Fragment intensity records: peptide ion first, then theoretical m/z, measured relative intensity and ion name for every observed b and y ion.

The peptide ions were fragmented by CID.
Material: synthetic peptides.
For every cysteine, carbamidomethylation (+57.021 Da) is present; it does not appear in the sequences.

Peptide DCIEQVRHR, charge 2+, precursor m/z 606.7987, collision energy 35
  175.119, 3% <y1+>
  276.065, 3% <b2+>
  312.178, 5% <y2+>
  348.207, 5% <y5++>
  451.213, 2% <b7++>
  469.270, 2% <y7++>
  518.192, 2% <b4+>
  519.743, 2% <b8++>
  549.285, 100% <y8++>
  567.347, 2% <y4+>
  901.420, 6% <b7+>
  1038.479, 12% <b8+>

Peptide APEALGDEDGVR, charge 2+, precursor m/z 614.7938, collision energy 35
  175.119, 1% <y1+>
  274.187, 1% <y2+>
  298.140, 16% <b3+>
  331.209, 10% <y3+>
  369.177, 12% <b4+>
  374.167, 7% <y7++>
  430.709, 5% <y8++>
  446.236, 4% <y4+>
  482.261, 24% <b5+>
  530.749, 4% <y10++>
  539.282, 7% <b6+>
  575.278, 14% <y5+>
  579.275, 25% <y11++>
  654.309, 5% <b7+>
  690.305, 12% <y6+>
  747.327, 100% <y7+>
  783.352, 2% <b8+>
  860.411, 30% <y8+>
  898.379, 8% <b9+>
  931.448, 21% <y9+>
  1054.469, 2% <b11+>
  1060.491, 9% <y10+>

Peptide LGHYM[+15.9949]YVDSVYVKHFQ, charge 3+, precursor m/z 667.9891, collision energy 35
  294.145, 7% <y2+>
  308.172, 5% <b3+>
  329.687, 2% <y5++>
  391.171, 2% <b6++>
  411.219, 20% <y6++>
  431.204, 9% <y3+>
  440.705, 3% <b7++>
  460.753, 4% <y7++>
  471.235, 3% <b4+>
  498.218, 5% <b8++>
  504.269, 24% <y8++>
  541.734, 6% <b9++>
  559.299, 17% <y4+>
  561.783, 6% <y9++>
  591.268, 5% <b10++>
  611.317, 100% <y10++>
  618.270, 4% <b5+>
  658.367, 15% <y5+>
  692.848, 2% <y11++>
  722.334, 2% <b12++>
  766.366, 11% <y12++>
  781.334, 4% <b6+>
  786.382, 3% <b13++>
  821.430, 43% <y6+>
  847.898, 34% <y13++>
  854.911, 5% <b14++>
  880.402, 8% <b7+>
  916.427, 4% <y14++>
  920.499, 8% <y7+>
  928.445, 42% <b15++>
  944.938, 2% <y15++>
  995.429, 12% <b8+>
  1007.531, 3% <y8+>
  1082.461, 7% <b9+>
  1122.558, 5% <y9+>
  1181.530, 6% <b10+>
  1344.593, 2% <b11+>
  1443.661, 2% <b12+>

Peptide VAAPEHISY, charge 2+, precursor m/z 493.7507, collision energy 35
  171.113, 35% <b2+>
  182.081, 12% <y1+>
  242.150, 31% <b3+>
  269.113, 10% <y2+>
  373.179, 9% <y6++>
  382.197, 2% <y3+>
  403.214, 12% <b8++>
  408.698, 55% <y7++>
  444.217, 3% <y8++>
  468.245, 2% <b5+>
  519.256, 2% <y4+>
  605.304, 2% <b6+>
  648.299, 2% <y5+>
  718.388, 12% <b7+>
  745.352, 100% <y6+>
  805.420, 22% <b8+>
  816.389, 86% <y7+>
  887.426, 12% <y8+>

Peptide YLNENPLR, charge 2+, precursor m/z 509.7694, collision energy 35
  175.119, 2% <y1+>
  250.153, 5% <y4++>
  277.155, 28% <b2+>
  371.696, 6% <y6++>
  385.256, 23% <y3+>
  391.198, 7% <b3+>
  428.238, 4% <y7++>
  499.299, 21% <y4+>
  520.240, 5% <b4+>
  628.341, 14% <y5+>
  634.283, 8% <b5+>
  742.384, 100% <y6+>
  844.420, 3% <b7+>
  855.468, 4% <y7+>

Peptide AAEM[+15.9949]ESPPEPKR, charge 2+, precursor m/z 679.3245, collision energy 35
  362.211, 2% <y6++>
  400.267, 45% <y3+>
  419.159, 4% <b4+>
  529.309, 2% <y4+>
  543.766, 16% <y9++>
  548.202, 6% <b5+>
  608.287, 18% <y10++>
  626.362, 12% <y5+>
  635.234, 18% <b6+>
  643.806, 6% <y11++>
  723.415, 100% <y6+>
  810.447, 43% <y7+>
  939.489, 14% <y8+>
  958.382, 20% <b9+>
  1086.525, 4% <y9+>
  1183.530, 4% <b11+>

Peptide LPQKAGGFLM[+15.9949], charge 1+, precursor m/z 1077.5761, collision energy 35
  467.298, 10% <b4+>
  538.335, 12% <b5+>
  595.356, 7% <b6+>
  611.286, 4% <y6+>
  652.378, 9% <b7+>
  739.381, 19% <y7+>
  799.446, 51% <b8+>
  867.439, 8% <y8+>
  912.530, 100% <b9+>
  964.492, 9% <y9+>

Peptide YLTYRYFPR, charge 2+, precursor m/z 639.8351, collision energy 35
  272.172, 24% <y2+>
  277.155, 27% <b2+>
  369.706, 3% <y5++>
  378.202, 11% <b3+>
  419.240, 29% <y3+>
  451.238, 13% <y6++>
  501.761, 24% <y7++>
  541.266, 3% <b4+>
  558.303, 11% <y8++>
  582.303, 75% <y4+>
  697.367, 38% <b5+>
  738.405, 3% <y5+>
  860.430, 19% <b6+>
  901.468, 5% <y6+>
  1002.516, 8% <y7+>
  1007.499, 100% <b7+>
  1104.551, 29% <b8+>